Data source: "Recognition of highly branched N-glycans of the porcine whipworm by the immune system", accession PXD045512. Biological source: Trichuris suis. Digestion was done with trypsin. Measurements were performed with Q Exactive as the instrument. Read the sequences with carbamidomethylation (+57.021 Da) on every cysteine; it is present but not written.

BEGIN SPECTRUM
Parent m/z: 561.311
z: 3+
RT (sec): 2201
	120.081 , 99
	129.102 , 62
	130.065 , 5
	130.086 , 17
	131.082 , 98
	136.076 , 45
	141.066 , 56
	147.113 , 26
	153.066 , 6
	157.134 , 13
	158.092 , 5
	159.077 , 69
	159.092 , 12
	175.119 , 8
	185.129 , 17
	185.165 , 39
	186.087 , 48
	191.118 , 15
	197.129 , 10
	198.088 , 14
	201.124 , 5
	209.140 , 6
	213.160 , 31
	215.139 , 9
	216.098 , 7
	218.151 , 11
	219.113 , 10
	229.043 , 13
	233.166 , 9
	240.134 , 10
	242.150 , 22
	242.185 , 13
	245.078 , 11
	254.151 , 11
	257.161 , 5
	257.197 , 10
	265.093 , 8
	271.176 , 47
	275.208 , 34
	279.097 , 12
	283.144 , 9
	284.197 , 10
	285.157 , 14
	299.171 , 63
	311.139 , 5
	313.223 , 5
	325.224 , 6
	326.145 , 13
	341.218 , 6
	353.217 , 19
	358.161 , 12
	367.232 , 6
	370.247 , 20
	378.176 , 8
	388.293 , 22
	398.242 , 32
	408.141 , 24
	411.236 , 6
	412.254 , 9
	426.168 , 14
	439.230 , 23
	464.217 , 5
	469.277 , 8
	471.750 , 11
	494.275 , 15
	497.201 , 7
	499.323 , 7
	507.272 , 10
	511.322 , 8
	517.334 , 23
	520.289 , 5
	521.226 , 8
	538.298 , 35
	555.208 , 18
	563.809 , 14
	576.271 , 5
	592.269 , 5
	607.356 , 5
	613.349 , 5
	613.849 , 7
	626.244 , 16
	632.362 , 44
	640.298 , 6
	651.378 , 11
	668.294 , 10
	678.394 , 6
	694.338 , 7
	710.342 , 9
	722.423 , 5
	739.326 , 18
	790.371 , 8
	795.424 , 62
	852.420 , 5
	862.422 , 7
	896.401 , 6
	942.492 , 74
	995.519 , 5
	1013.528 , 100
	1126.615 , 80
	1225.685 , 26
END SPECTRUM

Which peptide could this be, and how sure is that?
  GTGGALVLAFYDEIKK [0.99]

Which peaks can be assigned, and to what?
{"120.081": "Imm-F", "129.102": "y_1-H2O", "130.086": "y_1-NH3", "131.082": "a_2", "136.076": "Imm-Y", "141.066": "b_2-H2O", "147.113": "y_1", "157.134": "internal AL-CO", "159.077": "b_2", "185.129": "internal AL", "185.165": "internal LV-CO", "186.087": "internal GGA", "191.118": "internal AF-CO", "198.088": "b_3-H2O", "213.160": "internal LV", "216.098": "b_3", "219.113": "internal AF", "242.150": "internal GAL", "242.185": "internal IK", "245.078": "internal DE", "257.197": "y_2-H2O", "275.208": "y_2", "279.097": "internal YD", "283.144": "internal FY-CO", "284.197": "internal ALV", "299.171": "internal GGAL", "311.139": "internal FY", "326.145": "b_5-H2O", "341.218": "internal GALV", "358.161": "internal DEI", "388.293": "y_3", "408.141": "internal YDE", "426.168": "internal FYD", "439.230": "b_6-H2O", "471.750": "y_7^2", "497.201": "internal AFYD", "499.323": "y_4-H2O", "507.272": "y_8^2", "517.334": "y_4", "521.226": "internal YDEI", "538.298": "b_7-H2O", "555.208": "internal FYDE", "563.809": "y_9^2", "613.349": "y_10^2", "613.849": "y_10^2 13C", "632.362": "y_5", "651.378": "b_8-H2O", "722.423": "b_9-H2O", "795.424": "y_6", "942.492": "y_7", "995.519": "y_8-H2O", "1013.528": "y_8", "1126.615": "y_9", "1225.685": "y_10"}

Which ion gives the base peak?
m/z 1013.528 is labelled y_8, which refers to the last 8 residues (AFYDEIKK), charge 1+.

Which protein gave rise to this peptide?
ADP/ATP translocase (M513_12527, A0A085MX83), residues 303 to 318.